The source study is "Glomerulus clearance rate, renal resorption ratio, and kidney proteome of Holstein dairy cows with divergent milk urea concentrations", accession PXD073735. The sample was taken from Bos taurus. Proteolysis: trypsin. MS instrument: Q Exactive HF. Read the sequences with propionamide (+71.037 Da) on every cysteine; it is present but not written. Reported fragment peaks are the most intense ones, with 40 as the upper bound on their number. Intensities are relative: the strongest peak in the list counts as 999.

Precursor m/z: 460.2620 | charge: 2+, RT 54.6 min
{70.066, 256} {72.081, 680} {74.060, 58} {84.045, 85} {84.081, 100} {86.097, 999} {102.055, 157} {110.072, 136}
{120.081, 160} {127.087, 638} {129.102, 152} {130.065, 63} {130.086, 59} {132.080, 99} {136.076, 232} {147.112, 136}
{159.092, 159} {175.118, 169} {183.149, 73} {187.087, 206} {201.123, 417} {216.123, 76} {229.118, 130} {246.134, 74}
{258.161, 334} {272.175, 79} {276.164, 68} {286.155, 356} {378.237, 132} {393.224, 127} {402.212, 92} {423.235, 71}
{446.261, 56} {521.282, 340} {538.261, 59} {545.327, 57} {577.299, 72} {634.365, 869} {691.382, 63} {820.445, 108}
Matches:
* VWLQAFR | 99%
Formula: C45H66N12O9; Intensity explained: 55%; Cleavages seen: 5 of 6; Precursor neutral mass: 918.509 Da; Order not shown by the fragments: A5-F6
Assigned peaks: 72.081 is immonium V, 84.045 is immonium Q-NH3, 86.097 is immonium L/I, 120.081 is immonium F, 159.092 is immonium W, 175.118 is y1, 258.161 is a2, 286.155 is b2, 393.224 is y3, 402.212 is y6-NH3++, 521.282 is y4, 634.365 is y5, 820.445 is y6